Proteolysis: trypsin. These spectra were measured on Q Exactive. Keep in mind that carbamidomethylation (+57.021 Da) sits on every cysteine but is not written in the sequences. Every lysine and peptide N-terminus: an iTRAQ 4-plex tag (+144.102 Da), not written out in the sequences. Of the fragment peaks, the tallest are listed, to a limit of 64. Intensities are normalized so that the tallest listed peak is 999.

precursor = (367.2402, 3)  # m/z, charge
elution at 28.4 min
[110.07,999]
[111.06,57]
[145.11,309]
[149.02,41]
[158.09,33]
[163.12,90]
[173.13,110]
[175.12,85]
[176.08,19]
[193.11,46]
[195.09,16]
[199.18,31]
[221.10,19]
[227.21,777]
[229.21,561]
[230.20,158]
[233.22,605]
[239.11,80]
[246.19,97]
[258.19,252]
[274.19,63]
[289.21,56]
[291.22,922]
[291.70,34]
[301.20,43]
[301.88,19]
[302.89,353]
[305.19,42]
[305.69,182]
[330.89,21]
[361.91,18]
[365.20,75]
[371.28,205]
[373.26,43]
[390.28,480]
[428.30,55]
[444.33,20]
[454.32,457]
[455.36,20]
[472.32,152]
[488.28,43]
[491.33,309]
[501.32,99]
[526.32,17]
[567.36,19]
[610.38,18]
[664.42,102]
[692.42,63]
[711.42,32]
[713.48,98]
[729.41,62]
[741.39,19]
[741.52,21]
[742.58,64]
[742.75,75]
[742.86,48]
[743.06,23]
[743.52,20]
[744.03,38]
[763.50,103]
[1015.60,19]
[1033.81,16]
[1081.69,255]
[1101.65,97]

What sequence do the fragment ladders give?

With a charge of 3+, the precursor at m/z 367.2402 amounts to 1098.699 Da as a neutral molecule.

Here is the y series, read from the C-terminus and starting from water plus a proton (19.018):
y1 291.22: +272.20 = K(+144.10)
y2 390.28: +99.06 = V
y3 491.33: +101.05 = T
Between the last y ion and the whole peptide (MH+): 608.38 = a gap of unknown composition

In the b series, reading runs from the N-terminus and begins at a proton (1.007):
b1 258.19: +257.18 = L/I with the terminal +144.10
b2 371.28: +113.09 = L/I
b3 472.32: +101.04 = T

Joining the ladders at b 472.32 and y 491.33: 137.06 = H

Answer: the peptide is ILTHTVK, with calculated mass 1098.700 Da. Note that the steps do not separate L from I.

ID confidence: confident, 99%
Labelled peaks: 110.07 [H immonium]; 291.22 [y1]; 390.28 [y2]; 454.32 [b3-H2O]; 145.11 [intact tag]; 491.33 [y3]; 258.19 [b1]; 371.28 [b2]; 305.69 [y4-H2O²⁺]; 230.20 [a1]; 472.32 [b3]; 239.11 [int. TH]; 692.42 [b5-H2O]; 274.19 [y1-NH3]; 373.26 [y2-NH3]; 305.19 [b4²⁺]; 711.42 [y5-H2O]; 444.33 [a3]; 221.10 [int. TH-H2O]; 610.38 [y4-H2O]